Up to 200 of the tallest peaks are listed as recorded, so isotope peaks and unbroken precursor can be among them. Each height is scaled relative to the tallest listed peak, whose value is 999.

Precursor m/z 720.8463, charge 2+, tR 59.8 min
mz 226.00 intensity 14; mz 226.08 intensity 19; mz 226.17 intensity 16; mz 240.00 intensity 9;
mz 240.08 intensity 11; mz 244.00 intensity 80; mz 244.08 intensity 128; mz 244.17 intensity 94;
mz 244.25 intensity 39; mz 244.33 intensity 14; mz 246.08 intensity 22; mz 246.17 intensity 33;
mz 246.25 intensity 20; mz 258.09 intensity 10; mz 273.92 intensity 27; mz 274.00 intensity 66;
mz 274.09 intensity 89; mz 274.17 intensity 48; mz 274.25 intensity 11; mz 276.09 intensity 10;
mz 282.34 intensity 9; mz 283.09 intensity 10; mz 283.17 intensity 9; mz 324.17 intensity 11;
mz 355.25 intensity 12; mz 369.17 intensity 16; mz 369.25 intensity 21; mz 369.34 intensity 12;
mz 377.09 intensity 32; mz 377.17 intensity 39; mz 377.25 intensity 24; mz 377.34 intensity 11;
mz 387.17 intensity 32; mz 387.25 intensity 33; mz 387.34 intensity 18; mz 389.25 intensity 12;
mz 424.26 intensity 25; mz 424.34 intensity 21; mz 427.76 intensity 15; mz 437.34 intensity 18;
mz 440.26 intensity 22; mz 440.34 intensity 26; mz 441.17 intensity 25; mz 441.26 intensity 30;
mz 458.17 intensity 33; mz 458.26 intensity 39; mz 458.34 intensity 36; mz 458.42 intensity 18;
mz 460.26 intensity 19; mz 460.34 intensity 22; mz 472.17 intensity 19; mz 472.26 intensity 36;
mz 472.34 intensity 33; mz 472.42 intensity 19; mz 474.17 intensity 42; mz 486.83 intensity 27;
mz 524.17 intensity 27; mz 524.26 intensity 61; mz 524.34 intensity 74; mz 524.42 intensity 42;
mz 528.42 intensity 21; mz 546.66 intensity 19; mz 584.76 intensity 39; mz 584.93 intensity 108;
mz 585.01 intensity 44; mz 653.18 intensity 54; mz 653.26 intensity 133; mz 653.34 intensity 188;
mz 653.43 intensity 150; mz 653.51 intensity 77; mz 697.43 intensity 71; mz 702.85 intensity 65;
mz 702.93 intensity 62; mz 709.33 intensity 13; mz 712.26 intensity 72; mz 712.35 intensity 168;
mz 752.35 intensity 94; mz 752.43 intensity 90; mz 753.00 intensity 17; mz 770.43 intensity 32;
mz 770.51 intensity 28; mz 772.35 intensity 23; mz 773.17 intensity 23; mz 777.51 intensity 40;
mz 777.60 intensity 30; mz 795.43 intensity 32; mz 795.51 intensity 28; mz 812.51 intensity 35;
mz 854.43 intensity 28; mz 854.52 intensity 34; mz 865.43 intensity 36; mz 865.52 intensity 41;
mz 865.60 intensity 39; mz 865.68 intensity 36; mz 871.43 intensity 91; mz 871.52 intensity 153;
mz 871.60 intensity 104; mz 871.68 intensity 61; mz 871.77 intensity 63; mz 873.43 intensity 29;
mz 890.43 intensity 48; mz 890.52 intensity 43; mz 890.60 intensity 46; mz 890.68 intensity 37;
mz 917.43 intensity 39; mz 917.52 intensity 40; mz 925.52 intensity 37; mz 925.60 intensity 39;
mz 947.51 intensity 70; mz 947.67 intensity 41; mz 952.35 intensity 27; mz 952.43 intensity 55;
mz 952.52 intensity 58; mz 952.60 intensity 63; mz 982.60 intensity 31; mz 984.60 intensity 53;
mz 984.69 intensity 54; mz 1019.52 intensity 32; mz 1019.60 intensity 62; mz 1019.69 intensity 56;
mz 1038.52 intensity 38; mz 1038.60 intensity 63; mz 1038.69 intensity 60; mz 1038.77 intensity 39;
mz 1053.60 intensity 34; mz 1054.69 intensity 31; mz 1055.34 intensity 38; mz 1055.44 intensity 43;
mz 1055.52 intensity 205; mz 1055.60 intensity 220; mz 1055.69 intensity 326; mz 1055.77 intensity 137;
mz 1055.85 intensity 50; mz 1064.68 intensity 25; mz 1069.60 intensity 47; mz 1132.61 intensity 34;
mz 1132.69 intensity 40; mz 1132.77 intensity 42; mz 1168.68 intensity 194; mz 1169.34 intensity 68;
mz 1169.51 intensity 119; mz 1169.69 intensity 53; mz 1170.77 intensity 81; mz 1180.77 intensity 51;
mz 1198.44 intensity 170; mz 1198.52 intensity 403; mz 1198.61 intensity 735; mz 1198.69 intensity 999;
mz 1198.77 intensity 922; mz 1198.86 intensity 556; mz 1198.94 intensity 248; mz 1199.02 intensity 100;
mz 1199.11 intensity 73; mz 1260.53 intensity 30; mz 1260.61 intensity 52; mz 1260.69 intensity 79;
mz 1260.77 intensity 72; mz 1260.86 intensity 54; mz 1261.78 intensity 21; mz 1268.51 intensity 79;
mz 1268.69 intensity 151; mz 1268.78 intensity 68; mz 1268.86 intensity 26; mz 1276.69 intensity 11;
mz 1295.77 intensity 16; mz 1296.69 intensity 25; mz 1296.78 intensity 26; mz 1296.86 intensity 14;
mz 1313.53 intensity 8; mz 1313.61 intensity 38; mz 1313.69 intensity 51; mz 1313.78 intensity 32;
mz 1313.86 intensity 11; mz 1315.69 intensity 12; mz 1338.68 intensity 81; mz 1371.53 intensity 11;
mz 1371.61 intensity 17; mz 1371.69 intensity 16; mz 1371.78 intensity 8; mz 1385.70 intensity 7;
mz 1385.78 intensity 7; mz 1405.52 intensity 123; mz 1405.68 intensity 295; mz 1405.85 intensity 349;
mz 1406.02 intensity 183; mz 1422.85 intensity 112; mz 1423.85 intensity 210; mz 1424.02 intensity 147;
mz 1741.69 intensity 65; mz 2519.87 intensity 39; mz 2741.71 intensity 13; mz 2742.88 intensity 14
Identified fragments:
ion	m/z
y(3) +TEK	377.17
y(4) +F	524.34
y(5) +E	653.34
y(6) +V	752.35
y(7) +L	865.52
y(8) +S	952.60
y(11) +SND	1268.69
b(9)	917.52
b(10) +F	1064.68
b(5)-NH3	472.26
b(8)-H2O	770.43
Ranked matches:
#1 ATSNDSLVEFTEK | 0.70

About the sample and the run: The study's record names Mycoplasmoides genitalium G37 and Mycoplasma mycoides subsp. capri str. GM12. Sample details: strain: JCVI-Syn3A; material: membrane-enriched cell fraction; genotype: synthetic minimal genome; medium: SP4 medium with 3 mg/mL maltose; time: stationary phase; extract: trypsin/Lys-C digest, C18 cleanup. Protease for the digest: trypsin. Instrument used: LTQ Orbitrap Velos Pro. Fragments were measured at unit resolution, so match them within 0.5 m/z.